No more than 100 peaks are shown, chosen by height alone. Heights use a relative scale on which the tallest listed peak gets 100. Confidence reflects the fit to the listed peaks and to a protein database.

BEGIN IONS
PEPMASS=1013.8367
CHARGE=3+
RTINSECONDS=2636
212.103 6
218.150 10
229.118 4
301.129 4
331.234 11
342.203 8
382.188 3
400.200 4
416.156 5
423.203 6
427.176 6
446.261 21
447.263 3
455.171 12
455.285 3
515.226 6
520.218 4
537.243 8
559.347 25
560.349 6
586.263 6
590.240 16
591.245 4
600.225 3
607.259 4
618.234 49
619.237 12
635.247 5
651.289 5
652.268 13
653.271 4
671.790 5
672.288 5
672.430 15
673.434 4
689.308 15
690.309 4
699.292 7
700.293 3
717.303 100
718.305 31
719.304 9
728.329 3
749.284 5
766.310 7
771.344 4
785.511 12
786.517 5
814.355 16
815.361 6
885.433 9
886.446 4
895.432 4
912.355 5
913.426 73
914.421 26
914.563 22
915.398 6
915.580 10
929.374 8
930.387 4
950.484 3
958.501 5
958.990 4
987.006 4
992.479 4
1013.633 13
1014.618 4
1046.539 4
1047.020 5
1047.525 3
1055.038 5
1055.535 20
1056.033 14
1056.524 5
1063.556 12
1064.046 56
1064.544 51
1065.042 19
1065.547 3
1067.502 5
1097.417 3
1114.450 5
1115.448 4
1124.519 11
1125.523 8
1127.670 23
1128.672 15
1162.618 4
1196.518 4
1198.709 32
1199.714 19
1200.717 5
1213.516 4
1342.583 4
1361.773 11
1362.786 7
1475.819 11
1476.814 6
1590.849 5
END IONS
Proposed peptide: MADHYVPVPGGPNNN(deam)NYANVELILDIAK, 70%; else MADHYVPVPGGPN(deam)NNNYANVELILDIAK, 10%; else MADHYVPVPGGPNN(deam)NNYANVELILDIAK, 10%; else MADHYVPVPGGPNNNN(deam)YANVELILDIAK, 5%
These differ only in where the modification sits.
Protein: Acetyl-CoA carboxylase 1 (ACACA, Q13085); Species: Homo sapiens
Labelled peaks (first sequence):
  212.103 int. PN
  218.150 y2
  229.118 int. VE
  301.129 int. HY
  331.234 y3
  342.203 int. VEL
  400.200 int. HYV
  416.156 int. DHY
  423.203 int. PGGPN
  427.176 a4
  446.261 y4
  447.263 y4 isotope
  455.171 b4
  455.285 int. VELI
  515.226 int. DHYV
  537.243 int. PGGPNN
  559.347 y5
  560.349 y5 isotope
  590.240 a5
  591.245 a5 isotope
  600.225 b5-H2O
  618.234 b5
  619.237 b5 isotope
  672.430 y6
  673.434 y6 isotope
  689.308 a6
  690.309 a6 isotope
  699.292 b6-H2O
  700.293 b6-H2O isotope
  717.303 b6
  718.305 b6 isotope
  719.304 b6 2nd isotope
  785.511 y7
  786.517 y7 isotope
  814.355 b7
  815.361 b7 isotope
  885.433 a8
  913.426 b8
  914.421 b8 isotope
  914.563 y8
  958.501 y17^2+
  987.006 y18^2+
  992.479 b9-H2O
  1055.038 y20-H2O^2+
  1055.535 y20-NH3^2+
  1056.033 y20-NH3^2+ isotope
  1064.046 y20^2+
  1064.544 y20^2+ isotope
  1065.042 y20^2+ 2nd isotope
  1065.547 y20^2+ 3rd isotope
  1067.502 b10
  1124.519 b11
  1125.523 b11 isotope
  1127.670 y10
  1128.672 y10 isotope
  1198.709 y11
  1199.714 y11 isotope
  1200.717 y11 2nd isotope
  1361.773 y12
  1362.786 y12 isotope
  1475.819 y13
  1476.814 y13 isotope
  1590.849 y14

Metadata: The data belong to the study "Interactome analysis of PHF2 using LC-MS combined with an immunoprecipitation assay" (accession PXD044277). Source species: Homo sapiens. The sample: strain: HepG2; material: cells; genotype: overexpression of Flag/SBP-tagged PHF2; extract: streptavidin affinity pull-down; treatment: bait: Flag/SBP-PHF2. Enzymatic digestion was performed using trypsin. Fragment spectra were generated by HCD and measured on Q Exactive.